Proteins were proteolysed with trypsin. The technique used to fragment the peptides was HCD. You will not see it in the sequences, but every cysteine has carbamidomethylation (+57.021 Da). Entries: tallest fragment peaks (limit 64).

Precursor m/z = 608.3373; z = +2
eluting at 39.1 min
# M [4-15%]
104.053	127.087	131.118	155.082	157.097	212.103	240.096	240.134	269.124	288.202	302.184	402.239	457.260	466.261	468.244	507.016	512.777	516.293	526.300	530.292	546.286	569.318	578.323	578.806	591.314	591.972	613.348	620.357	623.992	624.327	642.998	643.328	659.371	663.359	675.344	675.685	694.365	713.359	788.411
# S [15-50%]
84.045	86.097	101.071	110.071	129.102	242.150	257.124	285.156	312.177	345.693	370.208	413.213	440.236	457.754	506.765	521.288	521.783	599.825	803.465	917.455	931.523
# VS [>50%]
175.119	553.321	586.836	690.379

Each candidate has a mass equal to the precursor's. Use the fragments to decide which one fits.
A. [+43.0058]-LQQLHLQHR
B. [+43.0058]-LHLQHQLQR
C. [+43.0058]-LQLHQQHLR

A, [+43.0058]-LQQLHLQHR. Matched ions (b and y): 17 for A, 5 for B and 10 for C.

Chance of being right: 99%
What each peak is:
mz,ion
175.119,y1
312.177,y2
440.236,y3
553.321,y4
690.379,y5
345.693,y5^2
803.465,y6
402.239,y6^2
931.523,y7
466.261,y7^2
530.292,y8^2
157.097,b1
285.156,b2
413.213,b3
526.300,b4
663.359,b5
521.288,b8^2
457.754,y7-NH3^2
521.783,y8-NH3^2
512.777,b8-NH3^2
129.102,a1
599.825,parent-NH3^2
242.150,QL internal
257.124,QQ internal
370.208,QQL internal
84.045,Q-NH3 immonium
86.097,L/I immonium
101.071,Q immonium
110.071,H immonium